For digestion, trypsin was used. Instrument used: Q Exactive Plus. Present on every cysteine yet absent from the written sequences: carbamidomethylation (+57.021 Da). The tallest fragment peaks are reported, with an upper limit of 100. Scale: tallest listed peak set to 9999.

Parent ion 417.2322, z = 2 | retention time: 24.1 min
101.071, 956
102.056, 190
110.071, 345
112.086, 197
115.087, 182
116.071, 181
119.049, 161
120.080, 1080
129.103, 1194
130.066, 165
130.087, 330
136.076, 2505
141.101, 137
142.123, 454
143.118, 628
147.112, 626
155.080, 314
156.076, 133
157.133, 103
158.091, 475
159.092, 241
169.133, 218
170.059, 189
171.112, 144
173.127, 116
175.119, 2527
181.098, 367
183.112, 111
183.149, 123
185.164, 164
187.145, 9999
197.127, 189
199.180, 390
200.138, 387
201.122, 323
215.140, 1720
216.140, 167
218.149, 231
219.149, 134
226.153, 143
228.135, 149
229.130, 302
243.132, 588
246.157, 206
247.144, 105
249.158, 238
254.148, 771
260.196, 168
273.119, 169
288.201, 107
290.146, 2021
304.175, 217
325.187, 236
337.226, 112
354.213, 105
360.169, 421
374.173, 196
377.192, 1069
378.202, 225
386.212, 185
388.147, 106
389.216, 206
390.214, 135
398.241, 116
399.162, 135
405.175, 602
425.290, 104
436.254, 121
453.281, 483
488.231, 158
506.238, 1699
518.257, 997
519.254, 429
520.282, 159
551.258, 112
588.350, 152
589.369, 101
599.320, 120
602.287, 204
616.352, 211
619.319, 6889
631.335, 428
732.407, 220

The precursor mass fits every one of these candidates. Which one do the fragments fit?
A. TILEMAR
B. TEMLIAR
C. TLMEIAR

A: TILEMAR. Tally of matched b and y ions: 7 for A, 3 for B and 5 for C.

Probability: 0.99
Ions assigned:
ion	m/z
Imm-E	102.056
Imm-R-17	112.086
y(1)-17	158.091
y(1)	175.119
a(2)	187.145
b(2)-18	197.127
b(2)	215.140
y(2)-17	229.130
internal LE	243.132
y(2)	246.157
y(3)-17	360.169
internal LEM	374.173
y(3)	377.192
y(4)-18	488.231
y(4)	506.238
y(5)-17	602.287
y(5)	619.319
y(6)	732.407